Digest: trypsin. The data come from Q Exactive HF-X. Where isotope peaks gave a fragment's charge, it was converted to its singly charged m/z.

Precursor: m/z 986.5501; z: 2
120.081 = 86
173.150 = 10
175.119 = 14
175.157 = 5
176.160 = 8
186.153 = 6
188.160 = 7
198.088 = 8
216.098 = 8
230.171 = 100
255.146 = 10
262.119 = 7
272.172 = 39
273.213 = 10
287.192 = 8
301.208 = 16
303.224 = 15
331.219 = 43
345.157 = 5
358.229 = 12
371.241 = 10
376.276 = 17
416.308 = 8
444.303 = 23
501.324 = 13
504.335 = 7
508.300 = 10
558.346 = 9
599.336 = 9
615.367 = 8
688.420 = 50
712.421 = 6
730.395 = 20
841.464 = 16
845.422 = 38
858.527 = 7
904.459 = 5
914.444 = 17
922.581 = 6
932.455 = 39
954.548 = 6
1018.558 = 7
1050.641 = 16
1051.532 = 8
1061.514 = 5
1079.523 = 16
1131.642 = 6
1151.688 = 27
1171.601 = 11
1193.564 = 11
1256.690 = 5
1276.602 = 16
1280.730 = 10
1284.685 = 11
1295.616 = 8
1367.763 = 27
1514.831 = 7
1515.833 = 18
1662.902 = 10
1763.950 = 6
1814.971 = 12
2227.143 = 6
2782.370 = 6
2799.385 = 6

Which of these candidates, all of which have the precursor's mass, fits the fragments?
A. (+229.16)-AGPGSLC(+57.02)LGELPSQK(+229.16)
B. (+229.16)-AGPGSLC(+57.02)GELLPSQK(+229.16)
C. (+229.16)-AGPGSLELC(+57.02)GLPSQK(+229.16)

Select C ((+229.16)-AGPGSLELC(+57.02)GLPSQK(+229.16)).

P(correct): 99%
Assigned peaks:
230.17,cleaved tag
273.21,a1
301.21,b1
358.23,b2
376.28,y1
504.34,y2
599.34,b5
688.42,y4
712.42,b6
841.46,b7
858.53,y6
954.55,b8
1018.56,y7
1131.64,y8
1171.60,b10
1256.69,a11
1284.69,b11